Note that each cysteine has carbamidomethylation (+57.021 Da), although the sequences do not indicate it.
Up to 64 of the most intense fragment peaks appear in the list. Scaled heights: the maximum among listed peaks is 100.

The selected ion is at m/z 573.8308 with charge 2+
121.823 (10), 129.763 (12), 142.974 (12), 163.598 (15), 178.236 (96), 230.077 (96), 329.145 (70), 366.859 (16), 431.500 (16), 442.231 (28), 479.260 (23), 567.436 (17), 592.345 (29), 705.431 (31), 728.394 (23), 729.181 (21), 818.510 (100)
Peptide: [+43.0058]-DAVLLIFANK
Match probability: 85%
Not ruled out: something unlisted 15%
Modified residues: carbamylation on the N-terminus
Monoisotopic mass: 1145.6445 Da
Precursor mass error: +2.3 ppm
Share of listed intensity explained: 61%
Bonds covered: 5 of 9
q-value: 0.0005
Species: Spodoptera frugiperda
Order not fixed by the main ion series: D1-A2, F7-K10
Annotation:
121.823 10 n/a
129.763 12 n/a
142.974 12 n/a
163.598 15 n/a
178.236 96 n/a
230.077 96 b2
329.145 70 b3
366.859 16 n/a
431.500 16 n/a
442.231 28 b4
479.260 23 y4
567.436 17 n/a
592.345 29 y5
705.431 31 y6
728.394 23 n/a
729.181 21 n/a
818.510 100 y7

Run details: Species listed for the study: Spodoptera frugiperda and Trichoplusia ni. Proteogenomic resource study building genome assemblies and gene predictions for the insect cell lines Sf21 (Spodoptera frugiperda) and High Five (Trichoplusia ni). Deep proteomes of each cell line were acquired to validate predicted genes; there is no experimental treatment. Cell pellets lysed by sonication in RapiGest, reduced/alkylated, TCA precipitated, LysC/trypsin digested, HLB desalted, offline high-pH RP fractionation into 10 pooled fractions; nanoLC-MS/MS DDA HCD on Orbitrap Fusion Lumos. Sample conditions: strain: High Five; material: cells; extract: tryptic peptides, high pH reversed-phase prefractionated; method: MaxQuant Andromeda peak list, HCD FTMS. Proteolytic enzyme: trypsin. The software merged each recognised isotope cluster into one peak at charge 1.